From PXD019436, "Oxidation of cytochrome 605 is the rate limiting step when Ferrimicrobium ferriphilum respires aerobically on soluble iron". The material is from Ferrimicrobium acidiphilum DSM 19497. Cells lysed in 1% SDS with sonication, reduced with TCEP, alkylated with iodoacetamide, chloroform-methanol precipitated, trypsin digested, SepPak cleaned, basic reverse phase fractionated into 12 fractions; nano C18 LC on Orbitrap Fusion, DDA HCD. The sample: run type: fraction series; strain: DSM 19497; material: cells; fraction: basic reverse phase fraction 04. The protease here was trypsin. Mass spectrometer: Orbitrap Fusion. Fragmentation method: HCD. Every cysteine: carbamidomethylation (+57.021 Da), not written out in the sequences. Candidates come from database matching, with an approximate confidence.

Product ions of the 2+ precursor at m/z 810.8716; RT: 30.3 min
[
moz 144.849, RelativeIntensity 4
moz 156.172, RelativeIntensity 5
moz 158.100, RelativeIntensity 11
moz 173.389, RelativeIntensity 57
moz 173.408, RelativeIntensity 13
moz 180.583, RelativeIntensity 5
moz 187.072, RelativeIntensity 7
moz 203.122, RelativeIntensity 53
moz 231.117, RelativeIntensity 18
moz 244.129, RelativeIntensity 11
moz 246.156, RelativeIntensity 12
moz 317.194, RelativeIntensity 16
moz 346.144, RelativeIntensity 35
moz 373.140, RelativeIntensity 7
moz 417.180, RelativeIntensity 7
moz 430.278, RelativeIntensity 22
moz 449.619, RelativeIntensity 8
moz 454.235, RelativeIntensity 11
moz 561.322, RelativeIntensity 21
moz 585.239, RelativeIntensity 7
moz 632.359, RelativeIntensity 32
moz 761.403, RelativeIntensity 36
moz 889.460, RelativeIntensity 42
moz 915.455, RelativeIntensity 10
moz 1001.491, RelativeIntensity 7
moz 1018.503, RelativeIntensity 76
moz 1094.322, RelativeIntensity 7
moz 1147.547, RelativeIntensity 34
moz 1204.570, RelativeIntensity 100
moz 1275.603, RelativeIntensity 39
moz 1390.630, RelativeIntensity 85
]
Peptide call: MVDAGQ(deam)EQEAMLAAR
ID confidence: near certain
Formula: C65H109N19O25S2
Mass error: +0.2 ppm
Share of listed intensity explained: 81%
Protein match: Translation initiation factor IF-2 (infB, A0A0D8FYI4)
Location: 387-401
Precursor neutral mass: 1619.729 Da
Order not shown by the fragments: M1-V2, A14-R15
Peak annotations:
| m/z | ion |
|---|---|
| 187.072 | int(DA) |
| 203.122 | a2 |
| 231.117 | b2 |
| 246.156 | y2 |
| 317.194 | y3 |
| 346.144 | b3 |
| 373.140 | int(DAGQ(deam)) |
| 417.180 | b4 |
| 430.278 | y4 |
| 561.322 | y5 |
| 585.239 | b6-18 |
| 632.359 | y6 |
| 761.403 | y7 |
| 889.460 | y8 |
| 1018.503 | y9 |
| 1147.547 | y10 |
| 1204.570 | y11 |
| 1275.603 | y12 |
| 1390.630 | y13 |